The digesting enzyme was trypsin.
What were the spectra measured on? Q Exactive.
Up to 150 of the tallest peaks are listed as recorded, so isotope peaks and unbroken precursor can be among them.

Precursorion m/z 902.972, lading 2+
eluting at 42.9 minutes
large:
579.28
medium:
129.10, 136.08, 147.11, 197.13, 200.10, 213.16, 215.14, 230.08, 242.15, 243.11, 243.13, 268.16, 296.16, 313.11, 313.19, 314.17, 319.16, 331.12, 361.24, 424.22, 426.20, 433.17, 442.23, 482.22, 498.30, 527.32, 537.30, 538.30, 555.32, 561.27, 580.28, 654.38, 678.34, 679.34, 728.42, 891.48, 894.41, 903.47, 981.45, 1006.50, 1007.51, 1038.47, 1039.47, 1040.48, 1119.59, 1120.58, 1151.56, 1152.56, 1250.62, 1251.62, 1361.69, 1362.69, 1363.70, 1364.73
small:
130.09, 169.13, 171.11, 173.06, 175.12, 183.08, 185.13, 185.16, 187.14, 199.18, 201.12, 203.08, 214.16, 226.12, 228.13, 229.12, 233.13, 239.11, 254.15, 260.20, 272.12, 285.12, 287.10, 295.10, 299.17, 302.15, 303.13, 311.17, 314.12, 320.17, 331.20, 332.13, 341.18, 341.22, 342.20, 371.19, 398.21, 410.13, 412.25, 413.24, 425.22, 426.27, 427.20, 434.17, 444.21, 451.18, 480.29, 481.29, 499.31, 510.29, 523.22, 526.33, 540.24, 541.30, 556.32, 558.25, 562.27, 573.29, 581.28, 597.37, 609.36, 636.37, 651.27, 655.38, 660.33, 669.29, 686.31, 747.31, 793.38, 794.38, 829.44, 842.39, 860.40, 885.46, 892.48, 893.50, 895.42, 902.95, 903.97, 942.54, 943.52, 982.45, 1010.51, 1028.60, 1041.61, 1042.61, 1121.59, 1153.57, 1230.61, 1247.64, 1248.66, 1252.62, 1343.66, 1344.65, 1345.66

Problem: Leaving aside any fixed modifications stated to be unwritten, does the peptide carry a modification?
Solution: Negative.

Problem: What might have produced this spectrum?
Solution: ELAQLVLGSTDVPYGDK
Chance of being right: 99%

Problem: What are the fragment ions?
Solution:
m/z 147.11: y1
m/z 319.16: y3
m/z 482.22: y4
m/z 579.28: y5
m/z 678.34: y6
m/z 793.38: y7
m/z 894.41: y8
m/z 981.45: y9
m/z 1038.47: y10
m/z 1151.56: y11
m/z 1250.62: y12
m/z 243.13: b2
m/z 314.17: b3
m/z 442.23: b4
m/z 555.32: b5
m/z 654.38: b6
m/z 129.10: y1-H2O
m/z 130.09: y1-NH3
m/z 561.27: y5-H2O
m/z 660.33: y6-H2O
m/z 829.44: y16-H2O^2+
m/z 296.16: b3-H2O
m/z 424.22: b4-H2O
m/z 537.30: b5-H2O
m/z 636.37: b6-H2O
m/z 893.50: b9-H2O
m/z 215.14: a2
m/z 169.13: internal VP-CO
m/z 171.11: internal LG
m/z 173.06: internal GD
m/z 185.13: internal LA
m/z 185.16: internal LV-CO
m/z 197.13: internal VP
m/z 200.10: internal AQ
m/z 213.16: internal LV
m/z 214.16: internal QL-CO
m/z 242.15: internal QL
m/z 313.19: internal LAQ
m/z 341.22: internal QLV
m/z 412.25: internal AQLV
m/z 426.27: internal LAQL
m/z 433.17: internal PYGD
m/z 136.08: immonium Y
m/z 320.17: y3 isotope
m/z 425.22: b4-H2O isotope
m/z 434.17: internal PYGD isotope
m/z 556.32: b5 isotope
m/z 562.27: y5-H2O isotope
m/z 580.28: y5 isotope
m/z 581.28: y5 2nd isotope
m/z 655.38: b6 isotope
m/z 679.34: y6 isotope
m/z 794.38: y7 isotope
m/z 895.42: y8 isotope
m/z 982.45: y9 isotope
m/z 1039.47: y10 isotope
m/z 1040.48: y10 2nd isotope
m/z 1152.56: y11 isotope
m/z 1153.57: y11 2nd isotope
m/z 1251.62: y12 isotope
m/z 1252.62: y12 2nd isotope